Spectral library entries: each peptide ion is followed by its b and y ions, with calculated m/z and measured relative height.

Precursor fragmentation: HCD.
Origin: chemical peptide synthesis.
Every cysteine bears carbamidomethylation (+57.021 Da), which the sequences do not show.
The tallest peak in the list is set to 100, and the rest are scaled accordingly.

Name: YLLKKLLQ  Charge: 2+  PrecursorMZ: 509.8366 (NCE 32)
147.076 | 64 y1
260.160 | 14 y2
277.155 | 49 b2
371.763 | 25 y6^2
373.245 | 1 y3
380.260 | 1 b6^2
390.239 | 4 b3
428.305 | 36 y7^2
501.340 | 30 y4
518.334 | 3 b4
629.434 | 54 y5
646.429 | 7 b5
742.519 | 100 y6
759.513 | 17 b6
855.603 | 16 y7
872.597 | 21 b7

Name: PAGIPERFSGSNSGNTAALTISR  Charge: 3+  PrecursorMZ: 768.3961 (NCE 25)
169.097 | 8 b2
226.119 | 15 b3
262.151 | 2 y2
339.203 | 40 b4
375.235 | 2 y3
476.283 | 8 y4
589.367 | 8 y5
607.302 | 4 b12^2
650.818 | 5 b13^2
660.404 | 17 y6
679.328 | 4 b14^2
731.441 | 14 y7
736.350 | 7 b15^2
786.874 | 9 b16^2
822.392 | 6 b17^2
832.489 | 7 y8
857.911 | 4 b18^2
869.945 | 1 y17^2
914.453 | 2 b19^2
934.466 | 1 y18^2
946.532 | 4 y9
964.977 | 2 b20^2
982.993 | 100 y19^2
1003.553 | 6 y10
1012.521 | 1 b10
1039.535 | 2 y20^2
1068.046 | 18 y21^2
1090.585 | 2 y11
1099.553 | 1 b11
1103.564 | 8 y22^2
1213.596 | 1 b12

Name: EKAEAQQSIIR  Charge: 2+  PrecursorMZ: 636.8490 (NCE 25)
175.119 | 15 y1
258.145 | 11 b2
288.203 | 12 y2
329.182 | 23 b3
401.287 | 5 y3
458.225 | 13 b4
488.319 | 17 y4
508.280 | 4 y9^2
529.262 | 6 b5
572.328 | 28 y10^2
616.378 | 25 y5
657.320 | 5 b6
744.436 | 28 y6
785.379 | 5 b7
815.473 | 52 y7
944.516 | 41 y8
985.495 | 3 b9
1015.553 | 100 y9
1098.579 | 5 b10

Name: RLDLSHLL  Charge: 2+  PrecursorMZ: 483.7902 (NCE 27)
132.102 | 4 y1
245.186 | 14 y2
361.701 | 100 b6^2
382.245 | 3 y3
385.219 | 5 b3
418.243 | 58 b7^2
469.277 | 1 y4
498.303 | 2 b4
582.361 | 2 y5
585.336 | 17 b5
722.394 | 49 b6
835.478 | 1 b7

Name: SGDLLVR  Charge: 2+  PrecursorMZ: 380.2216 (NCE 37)
145.061 | 80 b2
175.119 | 100 y1
260.088 | 58 b3
274.187 | 54 y2
387.271 | 90 y3
500.355 | 99 y4
615.382 | 44 y5
672.404 | 35 y6

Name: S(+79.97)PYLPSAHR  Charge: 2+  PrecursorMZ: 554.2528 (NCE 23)
175.119 | 3 y1
265.058 | 2 b2
284.154 | 5 y5^2
312.178 | 2 y2
340.696 | 5 y6^2
383.215 | 1 y3
422.227 | 16 y7^2
428.122 | 24 b3
470.247 | 3 y4
470.754 | 24 y8^2
541.206 | 18 b4
567.300 | 100 y5
680.384 | 44 y6
843.447 | 4 y7
933.387 | 1 b8

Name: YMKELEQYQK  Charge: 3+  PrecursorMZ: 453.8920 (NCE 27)
147.113 | 21 y1
219.621 | 2 y3^2
275.171 | 12 y2
276.628 | 1 b4^2
283.650 | 3 y4^2
295.111 | 8 b2
333.170 | 2 b5^2
397.691 | 6 b6^2
404.714 | 1 y6^2
423.206 | 3 b3
438.235 | 38 y3
461.721 | 4 b7^2
533.282 | 87 y8^2
543.252 | 1 b8^2
552.249 | 17 b4
566.293 | 38 y4
598.803 | 100 y9^2
665.333 | 13 b5
695.336 | 20 y5
794.375 | 8 b6
808.420 | 15 y6
922.434 | 7 b7
937.463 | 27 y7
1065.557 | 3 y8
1085.497 | 1 b8

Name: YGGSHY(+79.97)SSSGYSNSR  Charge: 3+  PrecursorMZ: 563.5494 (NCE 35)
175.119 | 16 y1
221.092 | 16 b2
262.151 | 9 y2
376.194 | 23 y3
463.226 | 100 y4
502.204 | 6 b5
626.289 | 32 y5
662.751 | 17 y11^2
683.311 | 61 y6
706.267 | 6 y12^2
734.778 | 6 y13^2
763.289 | 34 y14^2
770.343 | 27 y7
832.266 | 9 b7
857.375 | 14 y8
919.298 | 2 b8
944.407 | 39 y9
1063.352 | 7 b10
1187.437 | 18 y10

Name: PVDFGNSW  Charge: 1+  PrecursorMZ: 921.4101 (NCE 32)
197.128 | 17 b2
205.097 | 7 y1
292.129 | 13 y2
312.155 | 100 b3
406.172 | 14 y3
459.224 | 19 b4
516.245 | 16 b5
610.262 | 8 y5
630.288 | 15 b6
717.320 | 14 b7

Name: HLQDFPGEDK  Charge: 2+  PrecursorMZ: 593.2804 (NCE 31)
147.113 | 16 y1
251.150 | 100 b2
262.140 | 39 y2
379.209 | 8 b3
448.204 | 8 y4
494.236 | 27 b4
545.257 | 78 y5
641.304 | 35 b5
692.325 | 45 y6
795.378 | 7 b7
807.352 | 20 y7
924.421 | 15 b8
935.411 | 51 y8
1039.448 | 11 b9
1048.495 | 38 y9

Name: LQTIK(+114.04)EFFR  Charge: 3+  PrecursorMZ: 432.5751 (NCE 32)
175.119 | 27 y1
235.132 | 1 y3^2
242.150 | 41 b2
322.187 | 35 y2
343.198 | 19 b3
420.722 | 15 y5^2
456.282 | 3 b4
469.256 | 77 y3
477.264 | 9 y6^2
527.788 | 2 y7^2
598.298 | 100 y4
840.436 | 51 y5
953.520 | 5 y6
1054.568 | 1 y7

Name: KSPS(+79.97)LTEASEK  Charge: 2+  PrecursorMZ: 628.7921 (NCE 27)
147.113 | 26 y1
216.134 | 43 b2
276.155 | 9 y2
363.187 | 12 y3
434.225 | 18 y4
521.229 | 100 y9^2
555.739 | 5 b10^2
563.267 | 11 y5
564.745 | 26 y10^2
593.269 | 5 b5
664.315 | 18 y6
777.399 | 18 y7
823.360 | 7 b7
981.429 | 7 b9
1041.450 | 37 y9
1110.471 | 18 b10
1128.482 | 24 y10